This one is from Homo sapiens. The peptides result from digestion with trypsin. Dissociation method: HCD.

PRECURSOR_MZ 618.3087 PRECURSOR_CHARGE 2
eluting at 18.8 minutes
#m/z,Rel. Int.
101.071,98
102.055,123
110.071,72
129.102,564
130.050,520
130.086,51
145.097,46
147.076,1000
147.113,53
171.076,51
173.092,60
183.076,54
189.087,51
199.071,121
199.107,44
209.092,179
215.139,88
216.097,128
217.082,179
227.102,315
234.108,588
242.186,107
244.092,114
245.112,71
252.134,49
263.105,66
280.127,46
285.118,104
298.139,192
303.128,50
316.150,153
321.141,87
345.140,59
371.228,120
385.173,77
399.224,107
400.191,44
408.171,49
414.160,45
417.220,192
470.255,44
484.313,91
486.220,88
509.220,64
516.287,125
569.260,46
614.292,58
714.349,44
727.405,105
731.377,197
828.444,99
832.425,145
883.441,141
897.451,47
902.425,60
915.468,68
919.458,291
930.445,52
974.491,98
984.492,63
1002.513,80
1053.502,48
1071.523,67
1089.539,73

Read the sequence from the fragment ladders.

A neutral mass of 1234.603 Da follows from the precursor at m/z 618.3087 with charge 2+.

y series | from C-terminus | start H2O + H+ (19.018):
y1 147.076: +128.058 = Q
y2 234.108: +87.032 = S
y3 321.141: +87.033 = S
y4 408.171: +87.030 = S
y5 509.220: +101.049 = T
Last y ion to whole peptide (MH+): 726.39 = a stretch that the mass alone does not identify

Take a proton (1.007) as the start and read the b series from the N-terminus:
b2 242.186: +241.179 = a mass that would fit K + L/I
b3 371.228: +129.042 = E
b4 484.313: +113.085 = L/I
b(n) 828.444: +344.131 = a stretch that the mass alone does not identify
b(n) 1002.513: +174.069 = possibly S + S
b(n) 1089.539: +87.026 = S
Delta (MH+ - H2O - last b): 128.06 = Q

The complement of y 509.220 lies 243.08 from b 484.313: a mass that would fit D + Q, or E + N, or G + W

From these steps alone: [241.179]EL[243.08]TSSSQ. I and L are not distinguished.

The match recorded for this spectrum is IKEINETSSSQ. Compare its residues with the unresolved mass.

The gap of 241.179 is IK, calculated 241.179.
The gap of 243.08 is NE, calculated 243.086.
Total: 1234.604 Da calculated, 1234.603 Da from the precursor.

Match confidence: 0.99
Annotated peaks:
y(1) 147.076
y(2) 234.108
y(1)-NH3 130.050
y(2)-NH3 217.082
y(2)-H2O 216.097
Imm-E 102.055
b(3) 371.228
internal-NE 244.092
b(2) 242.186
b(7) 828.444
Imm-Q 101.071
b(4) 484.313
internal-EINE 486.220
y(3) 321.141
b(9) 1002.513
b(10) 1089.539
b(10)-H2O 1071.523
y(5) 509.220
b(9)-H2O 984.492
internal-NET 345.140
internal-TS-H2O 171.076
internal-TS 189.087
y(3)-H2O 303.128
y(4) 408.171